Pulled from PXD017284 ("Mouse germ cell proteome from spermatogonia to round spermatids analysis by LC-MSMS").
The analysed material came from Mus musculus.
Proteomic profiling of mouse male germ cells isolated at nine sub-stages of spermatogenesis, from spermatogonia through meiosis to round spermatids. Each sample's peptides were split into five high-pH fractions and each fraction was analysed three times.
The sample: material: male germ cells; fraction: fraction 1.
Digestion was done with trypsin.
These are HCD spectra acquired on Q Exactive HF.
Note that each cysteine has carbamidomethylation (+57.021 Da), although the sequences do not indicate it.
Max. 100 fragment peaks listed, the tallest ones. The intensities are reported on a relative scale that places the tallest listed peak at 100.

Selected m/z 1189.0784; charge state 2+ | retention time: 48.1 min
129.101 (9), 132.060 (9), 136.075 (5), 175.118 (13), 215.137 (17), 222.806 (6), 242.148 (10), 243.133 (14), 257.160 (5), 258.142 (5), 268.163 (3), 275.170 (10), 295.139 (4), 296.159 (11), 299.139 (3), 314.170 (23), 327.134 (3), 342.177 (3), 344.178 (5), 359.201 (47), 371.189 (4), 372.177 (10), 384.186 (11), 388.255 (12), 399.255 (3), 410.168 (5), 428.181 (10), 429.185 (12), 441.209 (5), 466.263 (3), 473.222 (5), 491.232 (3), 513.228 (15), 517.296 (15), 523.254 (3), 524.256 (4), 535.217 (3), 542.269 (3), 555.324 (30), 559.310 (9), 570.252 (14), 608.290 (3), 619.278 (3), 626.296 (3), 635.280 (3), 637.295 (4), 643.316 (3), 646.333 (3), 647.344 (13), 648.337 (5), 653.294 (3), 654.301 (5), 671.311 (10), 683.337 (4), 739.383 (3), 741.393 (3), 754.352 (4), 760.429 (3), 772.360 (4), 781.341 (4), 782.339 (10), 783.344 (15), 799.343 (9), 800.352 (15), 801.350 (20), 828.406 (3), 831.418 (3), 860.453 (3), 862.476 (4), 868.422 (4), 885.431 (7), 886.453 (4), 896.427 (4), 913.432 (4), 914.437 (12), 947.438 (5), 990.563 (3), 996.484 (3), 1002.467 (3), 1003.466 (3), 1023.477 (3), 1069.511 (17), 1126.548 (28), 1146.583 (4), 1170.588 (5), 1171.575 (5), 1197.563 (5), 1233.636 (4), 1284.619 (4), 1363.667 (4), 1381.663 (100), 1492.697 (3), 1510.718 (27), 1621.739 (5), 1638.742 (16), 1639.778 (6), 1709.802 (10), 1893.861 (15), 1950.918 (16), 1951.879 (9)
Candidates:
1. ELALGPSAQEPSAGPSGSGEPVPSR (very strong, 99%)
Chemical formula: C100H161N29O38 | Monoisotopic mass: 2376.1557 Da | Matched intensity: 54% | Cleavages seen: 18 of 24 | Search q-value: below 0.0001 | Protein's organism: Mus musculus | Measured neutral mass: 2376.142 Da
Fragment annotation:
175.12 y1
215.14 a2
242.15 internal-ALG
243.13 b2
268.16 internal-LGP
296.16 b3-H2O
314.17 b3
342.18 y3-NH3
359.20 y3
384.19 internal-PSAQ
466.26 b5-H2O
513.23 internal-PSAQE
555.32 y5
739.38 b8
741.39 y7
828.41 y8
868.42 y9-NH3
885.43 y9
947.44 y20^2+
996.48 b10
1023.48 y22-H2O^2+
1069.51 y11
1126.55 y12
1197.56 y13
1284.62 y14
1363.67 y15-H2O
1381.66 y15
1492.70 y16-H2O
1510.72 y16
1621.74 y17-NH3
1638.74 y17
1709.80 y18
1893.86 y20
1950.92 y21